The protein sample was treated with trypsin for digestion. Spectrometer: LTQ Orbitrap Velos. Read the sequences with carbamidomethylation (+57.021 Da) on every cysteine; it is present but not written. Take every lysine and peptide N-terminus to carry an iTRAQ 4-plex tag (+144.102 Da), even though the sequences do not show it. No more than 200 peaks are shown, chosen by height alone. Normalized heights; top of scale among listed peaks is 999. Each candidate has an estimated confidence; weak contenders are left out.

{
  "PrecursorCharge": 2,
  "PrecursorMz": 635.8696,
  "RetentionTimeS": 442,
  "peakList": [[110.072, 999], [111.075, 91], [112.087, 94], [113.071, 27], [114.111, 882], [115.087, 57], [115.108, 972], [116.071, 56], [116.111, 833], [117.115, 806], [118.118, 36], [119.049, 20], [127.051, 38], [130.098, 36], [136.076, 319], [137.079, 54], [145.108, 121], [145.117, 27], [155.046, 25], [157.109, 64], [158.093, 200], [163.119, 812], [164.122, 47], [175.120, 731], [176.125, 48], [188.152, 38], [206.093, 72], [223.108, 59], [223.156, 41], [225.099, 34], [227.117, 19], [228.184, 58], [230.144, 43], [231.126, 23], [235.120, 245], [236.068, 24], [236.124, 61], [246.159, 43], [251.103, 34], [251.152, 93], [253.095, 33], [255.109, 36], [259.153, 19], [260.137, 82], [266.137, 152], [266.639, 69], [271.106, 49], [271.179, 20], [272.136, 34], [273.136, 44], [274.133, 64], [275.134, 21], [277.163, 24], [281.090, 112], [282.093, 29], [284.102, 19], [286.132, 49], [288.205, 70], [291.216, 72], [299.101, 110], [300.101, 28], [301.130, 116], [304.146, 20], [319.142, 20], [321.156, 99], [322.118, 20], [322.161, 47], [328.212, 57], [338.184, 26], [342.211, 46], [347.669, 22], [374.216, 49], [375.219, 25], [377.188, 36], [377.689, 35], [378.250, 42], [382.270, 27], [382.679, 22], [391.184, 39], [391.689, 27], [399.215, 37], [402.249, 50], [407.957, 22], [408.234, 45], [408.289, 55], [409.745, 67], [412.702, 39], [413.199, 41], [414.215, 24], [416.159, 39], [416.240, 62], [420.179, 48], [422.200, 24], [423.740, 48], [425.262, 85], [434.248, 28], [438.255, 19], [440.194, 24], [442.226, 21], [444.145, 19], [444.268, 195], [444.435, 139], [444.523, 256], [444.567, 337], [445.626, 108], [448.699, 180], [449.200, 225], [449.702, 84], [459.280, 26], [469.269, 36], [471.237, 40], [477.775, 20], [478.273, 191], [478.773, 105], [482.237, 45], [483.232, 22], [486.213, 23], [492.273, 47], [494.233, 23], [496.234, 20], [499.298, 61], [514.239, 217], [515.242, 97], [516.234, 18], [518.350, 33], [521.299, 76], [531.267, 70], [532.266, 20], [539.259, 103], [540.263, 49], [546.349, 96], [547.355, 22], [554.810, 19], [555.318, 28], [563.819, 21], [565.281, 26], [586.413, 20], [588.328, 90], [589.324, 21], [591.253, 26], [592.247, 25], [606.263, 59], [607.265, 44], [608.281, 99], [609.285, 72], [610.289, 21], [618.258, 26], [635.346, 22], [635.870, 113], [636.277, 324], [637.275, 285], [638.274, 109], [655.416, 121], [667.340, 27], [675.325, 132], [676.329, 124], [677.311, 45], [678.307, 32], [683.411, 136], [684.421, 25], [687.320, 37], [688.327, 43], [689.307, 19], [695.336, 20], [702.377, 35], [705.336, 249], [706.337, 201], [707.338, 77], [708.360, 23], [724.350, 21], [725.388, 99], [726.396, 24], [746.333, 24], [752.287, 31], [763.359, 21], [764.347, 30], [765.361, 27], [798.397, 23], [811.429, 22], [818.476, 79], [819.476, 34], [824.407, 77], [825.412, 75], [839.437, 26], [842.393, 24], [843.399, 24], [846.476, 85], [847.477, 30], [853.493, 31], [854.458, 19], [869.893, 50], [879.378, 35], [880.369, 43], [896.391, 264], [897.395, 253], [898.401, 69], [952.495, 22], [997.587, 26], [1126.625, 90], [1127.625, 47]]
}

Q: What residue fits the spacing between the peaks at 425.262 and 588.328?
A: Difference 163.066, in line with tyrosine (Y) (residue mass 163.063).

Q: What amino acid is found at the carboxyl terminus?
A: Arginine, written R.

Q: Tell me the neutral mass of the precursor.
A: 1269.725 Da, the result of (m/z minus 1.00728) times 2.

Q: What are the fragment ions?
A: y1 +R (175.120); y2 +L (288.205); y3 +H (425.262); y4 +Y (588.328); y5 +H (725.388); y6 +K (997.587); y6^2+ (499.298); b2 +EK (546.349); b3 +H (683.411); b4 +Y (846.476); b4^2+ (423.740); b5^2+ +H (492.273); y1-H2O (157.109); y1-NH3 (158.093); y2-NH3 (271.179); y3-NH3 (408.234); y5-NH3 (708.360); a1 (246.159); a2 (518.350); a3 (655.416); a4 (818.476); prec^2+ (635.870); int. YHL (414.215); immonium H (110.072); immonium R-NH3 (112.087); immonium Y (136.076); reporter (114.111); reporter (115.108); reporter (116.111); reporter (117.115); immonium H 13C (111.075); reporter 13C (118.118); immonium Y 13C (137.079); y1 13C (176.125); b2 13C (547.355); b3 13C (684.421); y5 13C (726.396); a4 13C (819.476); b4 13C (847.477)

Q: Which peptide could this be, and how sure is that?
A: EKHYHLR 0.99

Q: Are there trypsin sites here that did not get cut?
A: 1 (after K2).

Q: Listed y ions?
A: y1, y2, y3, y4, y5 and y6.